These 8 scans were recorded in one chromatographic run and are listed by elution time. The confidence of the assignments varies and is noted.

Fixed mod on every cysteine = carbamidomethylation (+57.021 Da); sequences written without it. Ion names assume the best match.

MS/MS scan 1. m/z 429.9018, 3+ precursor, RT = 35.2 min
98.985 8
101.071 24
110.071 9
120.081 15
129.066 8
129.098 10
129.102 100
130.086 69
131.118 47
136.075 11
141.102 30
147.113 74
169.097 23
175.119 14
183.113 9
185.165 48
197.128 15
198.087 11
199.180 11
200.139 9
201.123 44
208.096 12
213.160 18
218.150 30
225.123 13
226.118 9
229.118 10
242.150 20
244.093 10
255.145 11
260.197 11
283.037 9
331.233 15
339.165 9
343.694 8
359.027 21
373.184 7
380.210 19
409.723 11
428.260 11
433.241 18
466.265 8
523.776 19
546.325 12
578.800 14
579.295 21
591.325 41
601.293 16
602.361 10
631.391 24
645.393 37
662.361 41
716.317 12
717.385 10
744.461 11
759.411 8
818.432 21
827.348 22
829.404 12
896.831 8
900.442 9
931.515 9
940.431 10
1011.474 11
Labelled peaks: 147.113 (y1+) | 218.150 (y2+) | 331.233 (y3+) | 602.361 (y5+) | 717.385 (y6+) | 818.432 (y7+) | 409.723 (y7++) | 931.515 (y8+) | 466.265 (y8++) | 523.776 (y9++) | 242.150 (b2+) | 129.102 (y1-H2O+) | 130.086 (y1-NH3+) | 200.139 (y2-H2O+) | 201.123 (y2-NH3+) | 578.800 (y10-H2O++) | 579.295 (y10-NH3++) | 225.123 (b2-NH3+) | 339.165 (b3-H2O+) | 940.431 (b8-NH3+) | 373.184 (int TDR) | 101.071 (Imm-Q)
Candidate: LQDLTDRDLAK [confident, 99%]
Intensity explained: 44% | Bond coverage: 8 of 10

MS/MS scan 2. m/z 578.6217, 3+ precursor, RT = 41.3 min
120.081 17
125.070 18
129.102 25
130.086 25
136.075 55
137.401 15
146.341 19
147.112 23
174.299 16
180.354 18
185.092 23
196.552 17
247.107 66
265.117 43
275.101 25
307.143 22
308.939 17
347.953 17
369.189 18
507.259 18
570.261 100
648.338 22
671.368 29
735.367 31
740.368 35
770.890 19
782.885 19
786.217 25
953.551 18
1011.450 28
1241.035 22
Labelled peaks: 147.112 (y1+) | 307.143 (y2+) | 648.338 (y5+) | 369.189 (b3+) | 570.261 (b5+) | 740.368 (b7+) | 129.102 (y1-H2O+) | 130.086 (y1-NH3+)
Candidate: RPDNSLGSTGTEVLCK [probable, 90%]
Intensity explained: 32% | Bond coverage: 6 of 15

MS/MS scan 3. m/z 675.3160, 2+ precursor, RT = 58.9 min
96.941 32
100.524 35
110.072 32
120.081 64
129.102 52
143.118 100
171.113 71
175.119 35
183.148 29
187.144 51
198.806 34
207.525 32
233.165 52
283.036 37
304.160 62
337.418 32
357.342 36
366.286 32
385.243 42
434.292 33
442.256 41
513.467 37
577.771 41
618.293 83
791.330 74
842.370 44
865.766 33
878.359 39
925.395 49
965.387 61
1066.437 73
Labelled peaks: 175.119 (y1+) | 304.160 (y2+) | 791.330 (y6+) | 878.359 (y7+) | 965.387 (y8+) | 1066.437 (y9+) | 171.113 (b2+) | 385.243 (b4+) | 143.118 (a2+)
Candidate: AVLTSSWEGDER [probable, 90%]
Intensity explained: 38% | Bond coverage: 7 of 11

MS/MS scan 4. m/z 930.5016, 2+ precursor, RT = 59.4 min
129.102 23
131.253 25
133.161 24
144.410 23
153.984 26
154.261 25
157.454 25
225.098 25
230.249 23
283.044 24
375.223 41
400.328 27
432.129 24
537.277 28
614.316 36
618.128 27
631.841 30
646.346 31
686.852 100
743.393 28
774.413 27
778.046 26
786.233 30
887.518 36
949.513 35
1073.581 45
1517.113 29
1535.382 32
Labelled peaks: 375.223 (y3+) | 887.518 (y8+) | 1073.581 (y10+) | 774.413 (y14++) | 537.277 (b5+) | 686.852 (b13++) | 743.393 (b14++) | 129.102 (y1-H2O+)
Candidate: LAQHSHLADATVQLVEK [probable, 90%]
Intensity explained: 37% | Bond coverage: 6 of 16

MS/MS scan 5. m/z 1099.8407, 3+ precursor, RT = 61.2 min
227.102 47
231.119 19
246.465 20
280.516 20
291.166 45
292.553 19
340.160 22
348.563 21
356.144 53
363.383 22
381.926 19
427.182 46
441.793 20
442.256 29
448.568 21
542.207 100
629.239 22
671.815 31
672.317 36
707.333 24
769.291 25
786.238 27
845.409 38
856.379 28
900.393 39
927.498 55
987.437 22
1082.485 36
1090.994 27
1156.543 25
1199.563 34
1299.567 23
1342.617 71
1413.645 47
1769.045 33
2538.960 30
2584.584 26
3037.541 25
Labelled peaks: 291.166 (y3+) | 845.409 (y8+) | 1342.617 (y13+) | 671.815 (y13++) | 1413.645 (y14+) | 707.333 (y14++) | 1199.563 (y23++) | 900.393 (b9+) | 987.437 (b10+) | 1090.994 (y21-NH3++) | 1082.485 (b11-H2O+) | 340.160 (int PQN) | 356.144 (int PEE) | 427.182 (int PEEA) | 542.207 (int PEEAD) | 629.239 (int PEEADS) | 672.317 (y13++ isotope)
Candidate: ISPEEADSASLPQNTNTEAPEVGDRPGEDGSK [possible, 60%]; else something else [possible, 40%]

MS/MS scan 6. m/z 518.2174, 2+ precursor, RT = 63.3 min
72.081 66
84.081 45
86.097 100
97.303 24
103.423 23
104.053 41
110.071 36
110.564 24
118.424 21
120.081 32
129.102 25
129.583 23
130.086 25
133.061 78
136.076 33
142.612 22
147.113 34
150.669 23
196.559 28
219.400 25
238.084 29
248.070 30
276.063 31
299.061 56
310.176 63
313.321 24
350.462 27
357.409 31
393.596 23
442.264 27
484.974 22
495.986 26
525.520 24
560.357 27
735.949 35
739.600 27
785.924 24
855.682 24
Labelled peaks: 147.113 (y1+) | 310.176 (y2+) | 276.063 (b2+) | 129.102 (y1-H2O+) | 130.086 (y1-NH3+) | 248.070 (a2+) | 84.081 (Imm-K-NH3) | 104.053 (Imm-M) | 120.081 (Imm-F) | 136.076 (Imm-Y)
Candidate: DCMTAFYK [probable, 90%]
Intensity explained: 28% | Bond coverage: 3 of 7

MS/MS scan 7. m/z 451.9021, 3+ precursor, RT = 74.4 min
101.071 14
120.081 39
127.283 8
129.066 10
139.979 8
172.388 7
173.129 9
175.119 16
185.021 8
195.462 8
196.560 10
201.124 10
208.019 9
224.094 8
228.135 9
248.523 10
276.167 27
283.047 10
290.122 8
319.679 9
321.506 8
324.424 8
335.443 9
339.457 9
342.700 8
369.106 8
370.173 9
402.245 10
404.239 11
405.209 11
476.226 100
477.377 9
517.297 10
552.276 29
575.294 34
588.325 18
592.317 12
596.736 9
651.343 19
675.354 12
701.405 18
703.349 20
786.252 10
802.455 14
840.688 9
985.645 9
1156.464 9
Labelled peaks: 175.119 (y1+) | 276.167 (y2+) | 405.209 (y3+) | 552.276 (y4+) | 651.343 (y5+) | 476.226 (b4+) | 575.294 (b5+) | 703.349 (b6+) | 675.354 (a6+) | 228.135 (int VQ) | 101.071 (Imm-Q) | 120.081 (Imm-F)
Candidate: RGFDVQVFETR [confident, 99%]
Intensity explained: 49% | Bond coverage: 7 of 10

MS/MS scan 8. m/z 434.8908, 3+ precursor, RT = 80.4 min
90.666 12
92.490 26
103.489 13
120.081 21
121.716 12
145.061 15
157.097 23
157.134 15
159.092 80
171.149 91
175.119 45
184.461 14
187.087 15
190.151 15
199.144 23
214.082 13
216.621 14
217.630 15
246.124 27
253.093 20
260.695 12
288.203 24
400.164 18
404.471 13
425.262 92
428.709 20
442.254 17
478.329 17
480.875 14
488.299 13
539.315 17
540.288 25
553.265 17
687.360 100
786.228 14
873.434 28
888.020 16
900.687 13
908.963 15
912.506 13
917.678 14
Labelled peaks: 175.119 (y1+) | 288.203 (y2+) | 425.262 (y3+) | 540.288 (y4+) | 687.360 (y5+) | 873.434 (y6+) | 199.144 (b2+) | 428.709 (y6-NH3++) | 171.149 (a2+) | 145.061 (int GS) | 157.097 (int VG) | 253.093 (int DH) | 400.164 (int FDH) | 120.081 (Imm-F) | 159.092 (Imm-W)
Candidate: VVGSSWFDHIR [confident, 99%]
Intensity explained: 61% | Bond coverage: 7 of 10

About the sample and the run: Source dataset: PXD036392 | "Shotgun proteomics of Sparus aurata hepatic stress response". Species sampled: Sparus aurata. Conditions of this sample: material: liver; trial: overcrowding; time: 54 days. The protease here was trypsin. Run on Q Exactive.